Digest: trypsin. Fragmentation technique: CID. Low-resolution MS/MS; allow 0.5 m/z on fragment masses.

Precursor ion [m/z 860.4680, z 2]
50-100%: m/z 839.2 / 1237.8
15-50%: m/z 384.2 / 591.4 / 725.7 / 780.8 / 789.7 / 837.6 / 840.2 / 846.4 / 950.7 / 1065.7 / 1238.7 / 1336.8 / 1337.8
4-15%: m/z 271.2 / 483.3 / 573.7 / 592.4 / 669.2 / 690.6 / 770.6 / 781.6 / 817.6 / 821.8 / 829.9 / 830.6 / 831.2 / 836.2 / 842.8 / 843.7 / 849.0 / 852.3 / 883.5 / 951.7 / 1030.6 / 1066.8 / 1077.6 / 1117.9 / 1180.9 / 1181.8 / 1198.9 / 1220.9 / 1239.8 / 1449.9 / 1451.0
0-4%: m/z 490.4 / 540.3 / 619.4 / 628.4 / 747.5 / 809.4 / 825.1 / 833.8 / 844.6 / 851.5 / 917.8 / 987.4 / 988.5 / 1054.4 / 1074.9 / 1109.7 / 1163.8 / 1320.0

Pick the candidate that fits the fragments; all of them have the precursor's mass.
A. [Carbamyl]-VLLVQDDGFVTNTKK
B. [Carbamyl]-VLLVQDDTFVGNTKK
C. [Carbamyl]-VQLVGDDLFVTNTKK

C, which is [Carbamyl]-VQLVGDDLFVTNTKK.

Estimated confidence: 0.90
Peak identities: 271.2 b2; 384.2 b3; 483.3 b4; 490.4 y4; 540.3 b5; 591.4 y5; 592.4 y5 isotope; 619.4 y11^2+; 669.2 y12^2+; 690.6 y6; 725.7 y13^2+; 770.6 b7; 789.7 y14^2+; 837.6 y7; 851.5 parent-18^2+; 883.5 b8; 950.7 y8; 951.7 y8 isotope; 1030.6 b9; 1065.7 y9; 1066.8 y9 isotope; 1163.8 y10-17; 1180.9 y10; 1181.8 y10 isotope; 1237.8 y11; 1238.7 y11 isotope; 1336.8 y12; 1337.8 y12 isotope; 1449.9 y13